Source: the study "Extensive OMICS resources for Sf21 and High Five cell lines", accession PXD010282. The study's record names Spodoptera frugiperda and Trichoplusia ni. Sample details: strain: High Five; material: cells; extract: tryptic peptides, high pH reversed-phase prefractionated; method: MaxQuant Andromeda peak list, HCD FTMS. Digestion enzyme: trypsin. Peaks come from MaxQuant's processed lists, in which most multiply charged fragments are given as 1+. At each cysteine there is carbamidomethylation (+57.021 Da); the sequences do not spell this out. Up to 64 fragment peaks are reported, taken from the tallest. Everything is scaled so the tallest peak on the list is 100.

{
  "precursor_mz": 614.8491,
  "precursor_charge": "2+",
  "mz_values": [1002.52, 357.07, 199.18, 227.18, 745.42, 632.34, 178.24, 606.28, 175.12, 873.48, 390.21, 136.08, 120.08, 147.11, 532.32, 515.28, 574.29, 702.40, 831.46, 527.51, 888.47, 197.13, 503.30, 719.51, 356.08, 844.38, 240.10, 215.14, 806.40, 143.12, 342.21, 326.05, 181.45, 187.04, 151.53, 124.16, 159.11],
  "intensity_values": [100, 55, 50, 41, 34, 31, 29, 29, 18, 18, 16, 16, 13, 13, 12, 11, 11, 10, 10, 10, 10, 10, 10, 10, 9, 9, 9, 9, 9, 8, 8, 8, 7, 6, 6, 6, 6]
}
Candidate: LIEQLELSQR - 0.99
Modified residues: none
Calculated monoisotopic mass: 1227.6823 Da
Backbone bonds with an ion: 7 of 9
Measured neutral mass: 1227.684 Da
Order not shown by the fragments: S8-Q9
Annotation: y1 = 175.12 | y3 = 390.21 | y4 = 503.30 | y5 = 632.34 | y6 = 745.42 | y7 = 873.48 | y8 = 1002.52 | b2 = 227.18 | a2 = 199.18